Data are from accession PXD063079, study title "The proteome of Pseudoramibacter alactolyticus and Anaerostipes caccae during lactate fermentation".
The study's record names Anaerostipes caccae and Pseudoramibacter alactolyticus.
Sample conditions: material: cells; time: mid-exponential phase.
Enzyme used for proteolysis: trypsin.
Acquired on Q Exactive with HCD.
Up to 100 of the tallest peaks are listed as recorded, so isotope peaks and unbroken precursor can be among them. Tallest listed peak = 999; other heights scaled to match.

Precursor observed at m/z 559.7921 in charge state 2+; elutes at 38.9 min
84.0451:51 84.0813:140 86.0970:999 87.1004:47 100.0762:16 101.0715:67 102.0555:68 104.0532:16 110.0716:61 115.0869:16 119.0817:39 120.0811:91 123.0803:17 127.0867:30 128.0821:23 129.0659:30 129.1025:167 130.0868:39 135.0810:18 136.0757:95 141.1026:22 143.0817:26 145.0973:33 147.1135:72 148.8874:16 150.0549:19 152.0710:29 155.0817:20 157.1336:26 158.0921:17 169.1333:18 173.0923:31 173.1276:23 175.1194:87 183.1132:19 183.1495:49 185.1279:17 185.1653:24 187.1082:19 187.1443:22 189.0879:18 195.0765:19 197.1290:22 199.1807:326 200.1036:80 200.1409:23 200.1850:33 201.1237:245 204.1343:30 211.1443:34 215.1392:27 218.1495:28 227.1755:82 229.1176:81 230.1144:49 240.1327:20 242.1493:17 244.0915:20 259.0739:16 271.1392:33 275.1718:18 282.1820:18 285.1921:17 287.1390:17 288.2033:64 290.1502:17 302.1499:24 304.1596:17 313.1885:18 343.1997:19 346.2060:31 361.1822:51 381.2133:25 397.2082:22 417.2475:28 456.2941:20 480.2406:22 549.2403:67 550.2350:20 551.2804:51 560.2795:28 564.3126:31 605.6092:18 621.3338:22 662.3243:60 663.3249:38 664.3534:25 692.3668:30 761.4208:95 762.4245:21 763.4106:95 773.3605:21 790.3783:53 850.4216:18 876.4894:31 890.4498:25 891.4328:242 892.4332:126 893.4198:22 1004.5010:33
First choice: DLEPIADFAK
Estimated probability: 99%
Other candidates: n/a
Modified residues: none; Mass error: +3.7 ppm; Matched intensity: 44%; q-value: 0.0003; From protein: Aminotransferase (ANACAC_02010, B0MEL5); Protein positions: 182-191; Species: Anaerostipes caccae; Observed mass: 1117.570 Da; Order not fixed by the main ion series: D1-L2, D7-F8
Annotation:
* 84.0451 = immonium E-H2O
* 84.0813 = immonium K-NH3
* 86.0970 = immonium L/I
* 87.1004 = immonium L/I isotope
* 102.0555 = immonium E
* 120.0811 = immonium F
* 129.1025 = y1-H2O
* 130.0868 = y1-NH3
* 147.1135 = y1
* 200.1409 = y2-H2O
* 201.1237 = a2
* 218.1495 = y2
* 229.1176 = b2
* 282.1820 = int(PIA)
* 381.2133 = y7++
* 397.2082 = int(PIAD)
* 480.2406 = y4
* 551.2804 = y5
* 621.3338 = b6-H2O
* 664.3534 = y6
* 761.4208 = y7
* 762.4245 = y7 isotope
* 890.4498 = y8